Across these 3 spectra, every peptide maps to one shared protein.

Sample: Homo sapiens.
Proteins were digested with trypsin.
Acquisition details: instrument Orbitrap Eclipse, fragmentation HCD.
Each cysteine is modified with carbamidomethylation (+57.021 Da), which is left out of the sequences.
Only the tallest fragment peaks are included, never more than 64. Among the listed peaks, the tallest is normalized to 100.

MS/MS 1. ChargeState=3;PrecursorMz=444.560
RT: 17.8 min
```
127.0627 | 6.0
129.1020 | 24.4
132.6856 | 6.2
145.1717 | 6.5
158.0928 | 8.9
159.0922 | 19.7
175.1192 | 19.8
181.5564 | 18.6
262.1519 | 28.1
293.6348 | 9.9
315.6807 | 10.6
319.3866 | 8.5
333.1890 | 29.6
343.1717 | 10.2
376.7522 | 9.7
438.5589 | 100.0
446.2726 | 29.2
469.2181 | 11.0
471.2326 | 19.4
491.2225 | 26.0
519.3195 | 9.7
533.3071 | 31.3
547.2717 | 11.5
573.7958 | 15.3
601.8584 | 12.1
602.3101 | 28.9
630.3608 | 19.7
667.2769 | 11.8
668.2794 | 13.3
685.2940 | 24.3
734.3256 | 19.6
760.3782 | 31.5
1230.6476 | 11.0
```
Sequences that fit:
* QGSGRESPSLASR | 99%
Assigned peaks: 158.0928 is a2, 175.1192 is y1, 262.1519 is y2, 315.6807 is y6++, 333.1890 is y3, 343.1717 is int. GRE, 438.5589 is precursor-H2O+++, 446.2726 is y4, 469.2181 is b5-NH3, 533.3071 is y5, 573.7958 is y11++, 602.3101 is y12++, 630.3608 is y6, 685.2940 is b7-NH3

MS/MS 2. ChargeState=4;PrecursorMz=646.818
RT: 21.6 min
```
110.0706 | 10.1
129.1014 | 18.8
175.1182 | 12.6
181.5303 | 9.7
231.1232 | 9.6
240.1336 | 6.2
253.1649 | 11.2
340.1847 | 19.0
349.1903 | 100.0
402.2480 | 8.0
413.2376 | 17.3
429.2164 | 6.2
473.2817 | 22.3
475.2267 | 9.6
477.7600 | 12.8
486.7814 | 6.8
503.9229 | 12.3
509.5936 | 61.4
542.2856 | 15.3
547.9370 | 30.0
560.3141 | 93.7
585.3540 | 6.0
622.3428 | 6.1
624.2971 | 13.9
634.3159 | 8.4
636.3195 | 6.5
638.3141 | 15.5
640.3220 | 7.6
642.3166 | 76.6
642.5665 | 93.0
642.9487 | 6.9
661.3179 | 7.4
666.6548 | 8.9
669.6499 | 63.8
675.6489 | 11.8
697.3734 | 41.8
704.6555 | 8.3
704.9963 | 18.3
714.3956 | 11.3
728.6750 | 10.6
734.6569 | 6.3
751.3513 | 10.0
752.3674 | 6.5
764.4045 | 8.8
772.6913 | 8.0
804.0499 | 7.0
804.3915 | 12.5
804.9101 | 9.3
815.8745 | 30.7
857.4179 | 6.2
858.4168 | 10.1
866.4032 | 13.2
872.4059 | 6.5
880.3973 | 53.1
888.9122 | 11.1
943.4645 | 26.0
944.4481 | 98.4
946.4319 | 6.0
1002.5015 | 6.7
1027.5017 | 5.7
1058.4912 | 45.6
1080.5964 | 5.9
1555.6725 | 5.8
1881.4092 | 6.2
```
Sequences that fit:
* LRIAMENDDGRTEEEKHSAVQR | 99%
Assigned peaks: 110.0706 is imm(H), 175.1182 is y1, 253.1649 is b2-NH3, 340.1847 is y6-H2O++, 349.1903 is y6++, 402.2480 is y3, 413.2376 is y7++, 473.2817 is y4, 477.7600 is y8++, 509.5936 is y13+++, 542.2856 is y9++, 547.9370 is y14+++, 560.3141 is y5, 585.3540 is b5, 624.2971 is y16+++, 636.3195 is b11++, 642.3166 is precursor-H2O++++, 642.5665 is precursor-NH3++++, 675.6489 is b17+++, 697.3734 is y6, 704.6555 is b18+++, 704.9963 is b18+++ isotope, 714.3956 is b6, 734.6569 is y19+++, 751.3513 is b13++, 804.0499 is b21+++, 804.3915 is b21+++ isotope, 815.8745 is b14++, 880.3973 is b15++, 943.4645 is b8, 944.4481 is b16++, 1058.4912 is b9

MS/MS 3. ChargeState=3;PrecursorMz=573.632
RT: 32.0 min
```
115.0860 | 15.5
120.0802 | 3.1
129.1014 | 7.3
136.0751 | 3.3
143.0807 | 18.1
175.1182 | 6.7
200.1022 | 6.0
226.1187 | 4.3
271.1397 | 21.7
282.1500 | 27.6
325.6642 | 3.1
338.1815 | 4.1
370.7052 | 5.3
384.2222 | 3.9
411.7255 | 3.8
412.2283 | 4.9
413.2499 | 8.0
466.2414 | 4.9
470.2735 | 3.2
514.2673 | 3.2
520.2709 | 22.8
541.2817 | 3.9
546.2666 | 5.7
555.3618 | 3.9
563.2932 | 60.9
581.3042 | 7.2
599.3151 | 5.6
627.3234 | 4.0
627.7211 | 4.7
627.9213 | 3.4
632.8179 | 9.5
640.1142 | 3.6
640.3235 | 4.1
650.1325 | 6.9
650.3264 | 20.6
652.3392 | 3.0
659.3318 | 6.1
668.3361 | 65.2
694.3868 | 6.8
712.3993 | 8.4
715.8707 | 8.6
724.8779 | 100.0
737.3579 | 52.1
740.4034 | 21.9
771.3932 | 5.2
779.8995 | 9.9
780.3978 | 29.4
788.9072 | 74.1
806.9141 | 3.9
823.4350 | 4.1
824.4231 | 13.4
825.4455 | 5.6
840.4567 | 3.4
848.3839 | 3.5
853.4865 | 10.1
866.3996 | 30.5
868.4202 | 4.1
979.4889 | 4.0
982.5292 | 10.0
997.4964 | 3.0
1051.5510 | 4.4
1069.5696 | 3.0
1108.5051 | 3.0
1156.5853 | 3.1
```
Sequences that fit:
* AAQLAREIESSPQYR | 99%
Assigned peaks: 115.0860 is a2, 136.0751 is imm(Y), 143.0807 is b2, 175.1182 is y1, 200.1022 is int. AQ, 226.1187 is int. PQ, 271.1397 is b3, 282.1500 is y4++, 325.6642 is y5++, 338.1815 is y2, 370.7052 is b7++, 384.2222 is b4, 466.2414 is y3, 470.2735 is int. LARE, 546.2666 is y4-NH3, 563.2932 is y4, 627.3234 is b12++, 632.8179 is y10++, 650.3264 is y5, 659.3318 is y11-H2O++, 668.3361 is y11++, 715.8707 is y12-H2O++, 724.8779 is y12++, 737.3579 is y6, 740.4034 is b7, 779.8995 is y13-H2O++, 780.3978 is y13-NH3++, 788.9072 is y13++, 824.4231 is y14++, 848.3839 is y7-H2O, 853.4865 is b8, 866.3996 is y7, 979.4889 is y8, 982.5292 is b9, 1051.5510 is b10-H2O, 1069.5696 is b10, 1156.5853 is b11

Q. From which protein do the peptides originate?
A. Ataxin-2-like protein (ATXN2L, Q8WWM7).

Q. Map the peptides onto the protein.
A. AAQLAREIESSPQYR (296-310), LRIAMENDDGRTEEEKHSAVQR (311-332), QGSGRESPSLASR (333-345).

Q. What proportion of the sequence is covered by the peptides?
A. 50 of its 1075 residues (5%).